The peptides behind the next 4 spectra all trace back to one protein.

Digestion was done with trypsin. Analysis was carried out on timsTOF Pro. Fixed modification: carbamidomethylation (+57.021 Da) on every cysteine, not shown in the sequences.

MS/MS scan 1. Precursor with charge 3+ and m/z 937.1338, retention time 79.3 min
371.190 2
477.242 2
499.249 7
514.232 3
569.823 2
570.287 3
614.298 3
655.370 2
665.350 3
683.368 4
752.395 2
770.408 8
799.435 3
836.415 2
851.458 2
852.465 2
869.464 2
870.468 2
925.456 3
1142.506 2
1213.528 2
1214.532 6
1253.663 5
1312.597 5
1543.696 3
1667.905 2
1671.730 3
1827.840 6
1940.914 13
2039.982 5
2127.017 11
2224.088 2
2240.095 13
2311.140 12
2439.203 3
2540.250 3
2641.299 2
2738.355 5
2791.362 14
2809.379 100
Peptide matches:
1. APTTQALSVLGVDMLVADNNNAHNTSR	0.99
Peak assignments: 477.242 (y4) | 614.298 (y5 +H) | 514.232 (y9++) | 1142.506 (y10 +D) | 1213.528 (y11 +A) | 1312.597 (y12 +V) | 1671.730 (y15 +DML) | 1827.840 (y17 +GV) | 1940.914 (y18 +L) | 2039.982 (y19 +V) | 2127.017 (y20 +S) | 2240.095 (y21 +L) | 2311.140 (y22 +A) | 2439.203 (y23 +Q) | 2540.250 (y24 +T) | 2641.299 (y25 +T) | 2738.355 (y26 +P) | 371.190 (b4) | 499.249 (b5 +Q) | 570.287 (b6 +A) | 683.368 (b7 +L) | 770.408 (b8 +S) | 869.464 (b9 +V) | 1253.663 (b13) | 1667.905 (b17) | 665.350 (b7-H2O) | 752.395 (b8-H2O) | 851.458 (b9-H2O) | 2809.379 (parent)

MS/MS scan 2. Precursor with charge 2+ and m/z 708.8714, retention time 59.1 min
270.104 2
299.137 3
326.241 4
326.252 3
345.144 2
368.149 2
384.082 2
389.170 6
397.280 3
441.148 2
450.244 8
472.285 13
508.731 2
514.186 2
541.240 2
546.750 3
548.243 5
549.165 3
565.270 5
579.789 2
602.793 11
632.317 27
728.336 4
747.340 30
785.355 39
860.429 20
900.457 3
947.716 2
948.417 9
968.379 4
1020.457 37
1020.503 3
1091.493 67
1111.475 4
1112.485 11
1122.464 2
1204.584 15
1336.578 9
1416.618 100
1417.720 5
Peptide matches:
1. VLIACLDCPTVR	0.99
Peak assignments: 472.285 (y4) | 632.317 (y5 +C) | 747.340 (y6 +D) | 860.429 (y7 +L) | 1020.457 (y8 +C) | 1091.493 (y9 +A) | 1204.584 (y10 +I) | 602.793 (y10++) | 326.241 (b3 +VLI) | 397.280 (b4 +A)

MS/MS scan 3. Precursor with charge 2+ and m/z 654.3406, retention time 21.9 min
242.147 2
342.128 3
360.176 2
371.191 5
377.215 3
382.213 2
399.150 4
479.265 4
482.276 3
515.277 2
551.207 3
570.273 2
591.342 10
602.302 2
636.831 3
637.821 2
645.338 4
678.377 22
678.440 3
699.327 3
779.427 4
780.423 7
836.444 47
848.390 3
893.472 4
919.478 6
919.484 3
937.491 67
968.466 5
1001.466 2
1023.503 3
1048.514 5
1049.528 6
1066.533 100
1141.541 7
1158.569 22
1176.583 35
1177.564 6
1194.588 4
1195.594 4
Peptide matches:
1. IQETGTSLTTTR	0.99
Peak assignments: 377.215 (y3 +TTR) | 591.342 (y5 +LT) | 678.377 (y6 +S) | 779.427 (y7 +T) | 836.444 (y8 +G) | 937.491 (y9 +T) | 1066.533 (y10 +E) | 1194.588 (y11 +Q) | 242.147 (b2 +IQ) | 371.191 (b3 +E) | 919.484 (y9-H2O) | 1048.514 (y10-H2O) | 1176.583 (y11-H2O) | 1177.564 (y11-NH3) | 699.327 (b7-H2O) | 645.338 (parent-H2O++) | 1195.594 (y11 13C)

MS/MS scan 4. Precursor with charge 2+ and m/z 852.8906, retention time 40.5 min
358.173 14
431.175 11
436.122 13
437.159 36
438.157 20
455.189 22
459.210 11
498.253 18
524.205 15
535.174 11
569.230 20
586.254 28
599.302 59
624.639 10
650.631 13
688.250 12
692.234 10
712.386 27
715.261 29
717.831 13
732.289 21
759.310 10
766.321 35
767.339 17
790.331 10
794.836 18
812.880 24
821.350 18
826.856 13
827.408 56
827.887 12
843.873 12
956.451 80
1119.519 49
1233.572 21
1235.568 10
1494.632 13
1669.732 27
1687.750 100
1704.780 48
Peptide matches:
1. GVNSNNYEDITSTYK	0.99
Peak assignments: 498.253 (y4) | 599.302 (y5 +T) | 712.386 (y6 +I) | 827.408 (y7 +D) | 956.451 (y8 +E) | 1119.519 (y9 +Y) | 1233.572 (y10 +N) | 717.831 (y12++ +SN) | 358.173 (b4) | 586.254 (b6 +NN) | 766.321 (y13-NH3++) | 455.189 (b5-NH3) | 569.230 (b6-NH3) | 732.289 (b7-NH3) | 843.873 (parent-H2O++) | 459.210 (int EDIT)

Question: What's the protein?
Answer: protein-glutamine gamma-glutamyltransferase (LOC113042740, A0A6P6JAX4, Carassius auratus).

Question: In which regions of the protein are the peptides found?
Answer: APTTQALSVLGVDMLVADNNNAHNTSR (40-66), GVNSNNYEDITSTYK (467-481), IQETGTSLTTTR (608-619), VLIACLDCPTVR (700-711).

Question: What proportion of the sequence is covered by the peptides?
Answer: Sequence coverage is 9% (66 of 722 residues).